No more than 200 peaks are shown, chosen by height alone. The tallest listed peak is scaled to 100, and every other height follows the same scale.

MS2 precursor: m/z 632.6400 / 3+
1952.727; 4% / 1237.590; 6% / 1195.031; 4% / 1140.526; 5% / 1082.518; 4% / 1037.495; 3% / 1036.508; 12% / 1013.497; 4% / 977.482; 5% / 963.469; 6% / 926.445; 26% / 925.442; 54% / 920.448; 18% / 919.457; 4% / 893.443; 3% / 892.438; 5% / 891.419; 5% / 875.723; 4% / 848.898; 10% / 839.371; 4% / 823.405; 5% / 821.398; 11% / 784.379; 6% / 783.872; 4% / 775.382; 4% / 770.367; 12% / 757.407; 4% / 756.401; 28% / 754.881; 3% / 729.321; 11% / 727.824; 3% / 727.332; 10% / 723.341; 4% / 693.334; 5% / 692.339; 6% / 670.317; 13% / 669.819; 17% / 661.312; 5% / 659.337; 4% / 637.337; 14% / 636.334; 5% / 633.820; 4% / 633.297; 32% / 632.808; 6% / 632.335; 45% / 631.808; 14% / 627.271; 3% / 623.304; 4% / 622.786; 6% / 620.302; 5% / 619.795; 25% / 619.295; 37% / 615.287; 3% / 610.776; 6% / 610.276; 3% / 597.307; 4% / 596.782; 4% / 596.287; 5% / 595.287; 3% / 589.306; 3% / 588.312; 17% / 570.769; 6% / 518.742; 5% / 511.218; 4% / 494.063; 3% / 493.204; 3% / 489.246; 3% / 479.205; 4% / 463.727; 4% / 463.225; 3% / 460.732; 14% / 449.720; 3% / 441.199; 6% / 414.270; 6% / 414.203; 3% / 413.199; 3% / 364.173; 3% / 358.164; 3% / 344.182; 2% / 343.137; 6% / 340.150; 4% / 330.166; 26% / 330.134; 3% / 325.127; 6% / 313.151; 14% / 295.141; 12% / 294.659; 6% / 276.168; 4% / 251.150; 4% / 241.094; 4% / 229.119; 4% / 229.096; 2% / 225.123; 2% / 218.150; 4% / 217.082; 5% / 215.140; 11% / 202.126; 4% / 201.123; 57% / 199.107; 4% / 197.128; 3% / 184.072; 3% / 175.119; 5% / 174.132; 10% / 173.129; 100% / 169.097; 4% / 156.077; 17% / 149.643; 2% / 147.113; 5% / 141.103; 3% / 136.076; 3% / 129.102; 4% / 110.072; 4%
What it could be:
#1 SLELDTPSQPVNNHHAH	high
Calculated mass: 1894.8922 Da
Intensity explained: 51%
Cleavages seen: 10 of 16
Order not shown by the fragments: S1-L2, S8-Q9, P10-V11, N12-H14, H15-A16
Peak annotations:
173.129 → a2
201.123 → b2
925.442 → y8
619.295 → y11^2
330.166 → b3
926.445 → y8 isotope
619.795 → y11^2 isotope
669.819 → y12^2
156.077 → y1
313.151 → PSQ internal
670.317 → y12^2 isotope
295.141 → PSQ-H2O internal
729.321 → y6
174.132 → a2 isotope
727.332 → y13^2
610.776 → y11-NH3^2
784.379 → y14^2 isotope
1237.590 → y11
570.769 → y10^2
661.312 → y12-NH3^2
518.742 → y9-NH3^2
217.082 → DT internal
1140.526 → y10
620.302 → y11^2 2nd isotope
229.119 → LD internal
783.872 → y14^2
202.126 → b2 isotope
110.072 → immonium H
340.150 → ELD-H2O internal
199.107 → TP internal
463.727 → y8^2 isotope
463.225 → y8^2
358.164 → ELD internal
197.128 → PV internal
364.173 → y3

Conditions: Organism(s): Homo sapiens. These are HCD spectra.